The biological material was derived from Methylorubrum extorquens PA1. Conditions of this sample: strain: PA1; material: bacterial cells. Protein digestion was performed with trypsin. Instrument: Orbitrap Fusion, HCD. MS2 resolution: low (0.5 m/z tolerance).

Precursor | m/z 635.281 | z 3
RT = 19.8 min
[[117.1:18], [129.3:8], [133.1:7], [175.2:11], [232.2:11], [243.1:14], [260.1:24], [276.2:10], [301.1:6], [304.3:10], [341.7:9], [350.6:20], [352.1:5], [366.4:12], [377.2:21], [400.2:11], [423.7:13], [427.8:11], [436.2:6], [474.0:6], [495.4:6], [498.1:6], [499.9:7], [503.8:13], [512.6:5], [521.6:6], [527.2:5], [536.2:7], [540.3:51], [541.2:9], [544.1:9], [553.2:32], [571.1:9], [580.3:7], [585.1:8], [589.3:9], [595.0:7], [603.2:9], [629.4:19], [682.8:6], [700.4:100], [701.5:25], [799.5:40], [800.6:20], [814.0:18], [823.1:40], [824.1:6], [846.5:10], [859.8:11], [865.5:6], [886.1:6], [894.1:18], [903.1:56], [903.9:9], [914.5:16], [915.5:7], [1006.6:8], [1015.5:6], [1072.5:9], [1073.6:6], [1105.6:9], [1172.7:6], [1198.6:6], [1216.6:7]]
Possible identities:
1. VC(+57.02)GKDQGSGTDVC(+57.02)YTTR | 0.99
Explained intensity: 70% | Bonds covered: 13 of 16 | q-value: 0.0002 | Protein: Invasion-associated locus B family protein (BK022_24090, A0A1S1P127) | Neutral mass: 1902.821 Da
Ions assigned: y1 175.2, a2 232.2, b2 260.1, y2 276.2, y5(2+) 350.6, y3 377.2, y6(2+) 400.2, b9-H2O(2+) 436.2, y4 540.3, y4 M+1 541.2, b11(2+) 553.2, y10(2+) 580.3, b12(2+) 603.2, precursor-H2O(3+) 629.4, b13(2+) 682.8, y5 700.4, y5 M+1 701.5, y6 799.5, y6 M+1 800.6, y15-H2O(2+) 814.0, y15(2+) 823.1, b16(2+) 865.5, y16-H2O(2+) 894.1, y16(2+) 903.1, y7 914.5, y7 M+1 915.5, y8 1015.5, y9 1072.5, y9 M+1 1073.6, b11 1105.6, y11-H2O 1198.6, y11 1216.6